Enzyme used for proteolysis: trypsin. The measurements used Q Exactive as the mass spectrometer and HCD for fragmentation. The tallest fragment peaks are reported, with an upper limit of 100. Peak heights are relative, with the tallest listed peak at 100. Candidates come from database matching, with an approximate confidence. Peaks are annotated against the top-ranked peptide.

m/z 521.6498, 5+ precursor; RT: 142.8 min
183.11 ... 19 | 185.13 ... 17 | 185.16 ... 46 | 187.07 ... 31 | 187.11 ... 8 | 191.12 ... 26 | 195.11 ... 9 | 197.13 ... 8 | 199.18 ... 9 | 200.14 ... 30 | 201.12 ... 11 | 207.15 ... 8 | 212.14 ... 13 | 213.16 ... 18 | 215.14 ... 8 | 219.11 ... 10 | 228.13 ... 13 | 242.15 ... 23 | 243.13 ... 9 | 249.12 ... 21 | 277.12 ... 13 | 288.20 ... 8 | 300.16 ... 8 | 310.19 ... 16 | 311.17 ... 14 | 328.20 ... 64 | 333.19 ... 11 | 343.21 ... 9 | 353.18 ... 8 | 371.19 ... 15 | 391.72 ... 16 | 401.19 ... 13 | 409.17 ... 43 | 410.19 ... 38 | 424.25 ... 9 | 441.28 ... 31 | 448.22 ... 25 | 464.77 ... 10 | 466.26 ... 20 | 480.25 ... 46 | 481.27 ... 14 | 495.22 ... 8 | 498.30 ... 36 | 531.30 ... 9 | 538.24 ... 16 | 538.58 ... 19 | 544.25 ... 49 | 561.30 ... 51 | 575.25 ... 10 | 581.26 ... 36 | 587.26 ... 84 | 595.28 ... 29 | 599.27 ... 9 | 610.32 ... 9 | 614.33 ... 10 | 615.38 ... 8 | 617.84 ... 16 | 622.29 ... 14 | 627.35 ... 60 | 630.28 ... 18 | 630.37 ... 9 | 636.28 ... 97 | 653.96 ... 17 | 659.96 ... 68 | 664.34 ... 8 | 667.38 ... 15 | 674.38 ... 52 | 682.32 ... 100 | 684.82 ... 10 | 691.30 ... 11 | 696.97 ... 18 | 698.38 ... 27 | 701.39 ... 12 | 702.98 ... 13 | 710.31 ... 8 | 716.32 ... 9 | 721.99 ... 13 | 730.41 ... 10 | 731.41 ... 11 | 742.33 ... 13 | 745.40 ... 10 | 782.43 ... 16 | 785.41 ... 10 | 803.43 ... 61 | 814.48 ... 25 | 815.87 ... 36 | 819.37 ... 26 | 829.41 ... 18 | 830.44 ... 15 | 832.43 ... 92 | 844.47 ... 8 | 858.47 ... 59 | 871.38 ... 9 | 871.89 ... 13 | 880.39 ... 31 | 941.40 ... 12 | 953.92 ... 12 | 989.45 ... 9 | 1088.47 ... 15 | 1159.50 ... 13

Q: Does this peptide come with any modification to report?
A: Modifications to report: none.

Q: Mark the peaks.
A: 480.25 [y4] | 595.28 [y5 +D] | 682.32 [y6 +S] | 819.37 [y7 +H] | 410.19 [y7++] | 684.82 [y11++] | 742.33 [y12++ +D] | 495.22 [y12+++] | 815.87 [y13++ +F] | 544.25 [y13+++] | 880.39 [y14++ +E] | 587.26 [y14+++] | 953.92 [y15++ +F] | 636.28 [y15+++] | 989.45 [y16++ +A] | 659.96 [y16+++] | 702.98 [y17+++ +E] | 721.99 [y18+++ +G] | 200.14 [b2 +KA] | 328.20 [b3 +Q] | 441.28 [b4 +L] | 498.30 [b5 +G] | 627.35 [b6 +E] | 698.38 [b7 +A] | 401.19 [y7-H2O++] | 871.38 [y14-H2O++] | 183.11 [b2-NH3] | 310.19 [b3-H2O] | 311.17 [b3-NH3] | 424.25 [b4-NH3] | 212.14 [b4-H2O++] | 610.32 [b6-NH3] | 187.07 [int GE] | 191.12 [int AF-CO] | 219.11 [int AF] | 242.15 [int QL] | 249.12 [int TF] | 277.12 [int FE] | 300.16 [int LGE] | 371.19 [int LGEA] | 871.89 [y14-H2O++ isotope]

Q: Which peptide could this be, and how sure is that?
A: KAQLGEAFEFDRETYHSDGTFR
Match confidence: 99%
Runners-up: -